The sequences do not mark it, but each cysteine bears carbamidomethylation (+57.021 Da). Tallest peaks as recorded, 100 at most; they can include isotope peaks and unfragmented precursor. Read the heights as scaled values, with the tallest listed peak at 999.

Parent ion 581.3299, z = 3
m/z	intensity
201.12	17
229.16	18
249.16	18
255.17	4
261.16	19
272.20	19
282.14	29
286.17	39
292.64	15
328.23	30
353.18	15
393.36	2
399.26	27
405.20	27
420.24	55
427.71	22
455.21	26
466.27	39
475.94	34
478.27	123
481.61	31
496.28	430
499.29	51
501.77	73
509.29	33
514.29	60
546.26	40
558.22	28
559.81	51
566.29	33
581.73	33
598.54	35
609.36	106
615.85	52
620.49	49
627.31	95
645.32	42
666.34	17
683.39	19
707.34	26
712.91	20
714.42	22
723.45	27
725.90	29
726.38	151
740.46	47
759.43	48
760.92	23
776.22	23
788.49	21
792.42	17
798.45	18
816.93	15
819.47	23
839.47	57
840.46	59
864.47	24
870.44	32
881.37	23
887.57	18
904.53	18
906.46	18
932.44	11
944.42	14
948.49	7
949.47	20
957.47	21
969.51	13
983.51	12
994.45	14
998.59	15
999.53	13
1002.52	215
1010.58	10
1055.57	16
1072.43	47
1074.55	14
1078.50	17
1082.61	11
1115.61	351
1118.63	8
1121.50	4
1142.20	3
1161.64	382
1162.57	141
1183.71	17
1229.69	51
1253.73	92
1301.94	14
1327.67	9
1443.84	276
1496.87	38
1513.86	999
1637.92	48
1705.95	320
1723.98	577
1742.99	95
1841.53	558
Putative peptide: EVAK(+86.04)IIYIVHDEVK, probability 0.90
Modifications: hydroxyisobutyrylation on K4; Formula: C81H132N18O24; Share of listed intensity explained: 39%; Taxon: Mus musculus; Neutral mass: 1740.968 Da; Stretches of unproven order: E1-V2, A3-K4, H10-K14
Ions assigned: 201.12 a2 | 282.14 b3-H2O | 399.26 int(AK(+86.04)I) | 420.24 y7^2+ | 496.28 b4-H2O | 501.77 y8^2+ | 514.29 b4 | 609.36 b5-H2O | 627.31 y5 | 712.91 y11-H2O^2+ | 726.38 y6 | 740.46 b6 | 839.47 y7 | 998.59 b8-H2O | 1002.52 y8 | 1115.61 y9 | 1513.86 y12

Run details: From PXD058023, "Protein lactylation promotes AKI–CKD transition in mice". The sample originates from Mus musculus. Sample details: material: kidney. The protein sample was treated with trypsin for digestion. Acquired on timsTOF Pro. These are deconvoluted peaks, so an ion of higher charge, the precursor included, can appear at its 1+ m/z.